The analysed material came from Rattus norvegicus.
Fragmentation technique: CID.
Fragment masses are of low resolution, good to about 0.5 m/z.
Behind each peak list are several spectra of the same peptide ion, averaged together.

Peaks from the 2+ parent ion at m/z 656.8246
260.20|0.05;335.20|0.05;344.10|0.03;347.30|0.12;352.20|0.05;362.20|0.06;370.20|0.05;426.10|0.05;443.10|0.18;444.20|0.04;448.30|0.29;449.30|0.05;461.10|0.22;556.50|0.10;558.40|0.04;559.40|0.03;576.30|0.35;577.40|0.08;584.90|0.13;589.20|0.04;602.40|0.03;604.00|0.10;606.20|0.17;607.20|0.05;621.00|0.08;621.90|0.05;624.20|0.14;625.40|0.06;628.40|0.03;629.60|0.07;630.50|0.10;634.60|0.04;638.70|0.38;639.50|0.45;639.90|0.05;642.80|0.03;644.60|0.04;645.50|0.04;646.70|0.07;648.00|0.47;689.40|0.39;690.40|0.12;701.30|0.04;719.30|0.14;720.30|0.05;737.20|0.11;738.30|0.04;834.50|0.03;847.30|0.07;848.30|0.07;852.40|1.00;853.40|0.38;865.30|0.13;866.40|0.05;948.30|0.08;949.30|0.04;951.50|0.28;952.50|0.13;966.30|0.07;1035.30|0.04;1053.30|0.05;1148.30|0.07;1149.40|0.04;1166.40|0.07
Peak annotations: [(260.20, "y2 +LK"), (347.30, "y3 +S"), (448.30, "y4 +T"), (576.30, "y5 +Q"), (689.40, "y6 +I"), (852.40, "y7 +Y"), (461.10, "b4"), (624.20, "b5 +Y"), (737.20, "b6 +I"), (865.30, "b7 +Q"), (966.30, "b8 +T"), (1053.30, "b9 +S"), (1166.40, "b10 +L"), (834.50, "y7-H2O"), (443.10, "b4-H2O"), (606.20, "b5-H2O"), (719.30, "b6-H2O"), (847.30, "b7-H2O"), (848.30, "b7-NH3"), (948.30, "b8-H2O"), (648.00, "p-H2O++"), (444.20, "b4-H2O 13C"), (449.30, "y4 13C"), (577.40, "y5 13C"), (607.20, "b5-H2O 13C"), (690.40, "y6 13C"), (720.30, "b6-H2O 13C"), (738.30, "b6 13C"), (853.40, "y7 13C"), (866.40, "b7 13C")]
Best candidate: E[-18.0106]SDFYIQTSLK [possible, 55%] / E[-18.0106]SDFYITQSLK [unlikely, 15%] / none of these [unlikely, 30%]
The order of two neighbouring residues is in doubt.